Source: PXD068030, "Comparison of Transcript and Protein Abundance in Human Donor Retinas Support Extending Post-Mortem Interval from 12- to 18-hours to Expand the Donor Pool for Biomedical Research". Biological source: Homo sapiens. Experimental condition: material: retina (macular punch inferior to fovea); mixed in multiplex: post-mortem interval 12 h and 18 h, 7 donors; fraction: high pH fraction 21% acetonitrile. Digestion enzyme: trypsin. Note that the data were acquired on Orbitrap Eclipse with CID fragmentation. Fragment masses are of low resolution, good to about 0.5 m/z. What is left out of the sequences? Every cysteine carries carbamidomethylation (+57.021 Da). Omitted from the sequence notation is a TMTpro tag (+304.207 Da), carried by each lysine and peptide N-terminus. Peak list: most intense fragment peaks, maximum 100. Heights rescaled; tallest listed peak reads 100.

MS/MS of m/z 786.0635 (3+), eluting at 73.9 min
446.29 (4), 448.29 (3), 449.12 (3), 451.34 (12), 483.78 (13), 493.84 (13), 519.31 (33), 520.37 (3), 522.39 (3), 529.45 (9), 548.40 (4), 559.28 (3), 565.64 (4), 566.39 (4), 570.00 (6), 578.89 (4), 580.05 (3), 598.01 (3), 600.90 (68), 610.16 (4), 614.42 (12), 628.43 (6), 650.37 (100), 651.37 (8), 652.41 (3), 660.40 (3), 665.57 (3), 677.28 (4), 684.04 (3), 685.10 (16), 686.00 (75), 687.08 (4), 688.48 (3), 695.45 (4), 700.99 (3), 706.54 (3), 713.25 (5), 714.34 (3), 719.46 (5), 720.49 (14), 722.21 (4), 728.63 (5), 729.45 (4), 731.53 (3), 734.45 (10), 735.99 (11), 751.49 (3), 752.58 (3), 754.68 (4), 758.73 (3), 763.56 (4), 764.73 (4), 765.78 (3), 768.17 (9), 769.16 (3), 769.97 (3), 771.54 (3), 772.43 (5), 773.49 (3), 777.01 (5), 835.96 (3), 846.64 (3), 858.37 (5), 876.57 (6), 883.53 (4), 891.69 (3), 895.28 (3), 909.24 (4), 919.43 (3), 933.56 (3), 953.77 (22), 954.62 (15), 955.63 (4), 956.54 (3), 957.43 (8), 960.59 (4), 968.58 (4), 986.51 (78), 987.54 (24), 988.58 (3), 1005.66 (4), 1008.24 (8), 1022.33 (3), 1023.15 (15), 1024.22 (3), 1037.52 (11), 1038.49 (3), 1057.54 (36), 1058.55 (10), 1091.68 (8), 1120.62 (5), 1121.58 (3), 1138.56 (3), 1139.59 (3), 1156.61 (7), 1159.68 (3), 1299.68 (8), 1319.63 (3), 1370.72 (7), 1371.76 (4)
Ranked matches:
1. DFGGDVAAYVAPTNDLN[+0.9840]GVR (85%)
2. anything else (15%)
Chemical formula: C97[13C]7H159N25[15N]2O35
Calculated monoisotopic mass: 2355.1667 Da
Backbone bonds with an ion: 8 of 19
Taxon: Homo sapiens
Order not fixed by the main ion series: D1-A7, T13-D15, N17-R20
Annotation: y4 at 446.29 | b7++ at 483.78 | y9++ at 493.84 | b8++ at 519.31 | y10++ at 529.45 | y5 at 559.28 | b9++ at 600.90 | b10++ at 650.37 | b11++ at 686.00 | b12++ at 734.45 | y9 at 986.51 | y9 isotope at 987.54 | b8 at 1037.52 | b8 isotope at 1038.49 | y10 at 1057.54 | y10 isotope at 1058.55 | y11 at 1156.61 | b10 at 1299.68 | y12 at 1319.63 | b11 at 1370.72 | b11 isotope at 1371.76